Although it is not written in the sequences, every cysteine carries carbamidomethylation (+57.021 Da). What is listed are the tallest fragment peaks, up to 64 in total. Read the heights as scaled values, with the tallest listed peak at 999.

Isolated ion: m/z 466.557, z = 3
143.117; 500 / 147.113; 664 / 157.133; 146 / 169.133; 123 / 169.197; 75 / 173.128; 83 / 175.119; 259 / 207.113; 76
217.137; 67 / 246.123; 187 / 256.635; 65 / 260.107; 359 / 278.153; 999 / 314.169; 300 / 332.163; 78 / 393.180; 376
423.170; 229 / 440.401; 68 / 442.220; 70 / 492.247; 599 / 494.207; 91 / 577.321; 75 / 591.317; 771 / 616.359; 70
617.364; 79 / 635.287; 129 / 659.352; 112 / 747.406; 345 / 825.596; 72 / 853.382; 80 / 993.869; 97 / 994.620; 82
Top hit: VCYAQNAVVDMK
Probability: 0.99
Mods: only the fixed ones
Molecular formula: C59H96N16O19S2
Monoisotopic mass: 1396.6479 Da
Explained intensity: 60%
Backbone bonds with an ion: 8 of 11
Source protein: Acetyl-CoA carboxylase (pod-2, H2L0M0)
Protein positions: 1217-1228
Precursor neutral mass: 1396.649 Da
Annotation: 278.153 y2, 591.317 y5, 147.113 y1, 492.247 y4, 393.180 y3, 260.107 b2, 314.169 internal-VVD, 423.170 b3, 494.207 b4

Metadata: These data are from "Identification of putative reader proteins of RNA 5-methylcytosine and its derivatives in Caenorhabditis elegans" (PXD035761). Species of origin: Caenorhabditis elegans. Recorded for this sample: material: whole worm lysate, RNA bait pulldown; time: gravid adult; medium: NGM plates with E. coli HB101. Cleaved with trypsin. Data were collected on Q Exactive. Note that fragments of known charge are reported as if singly charged.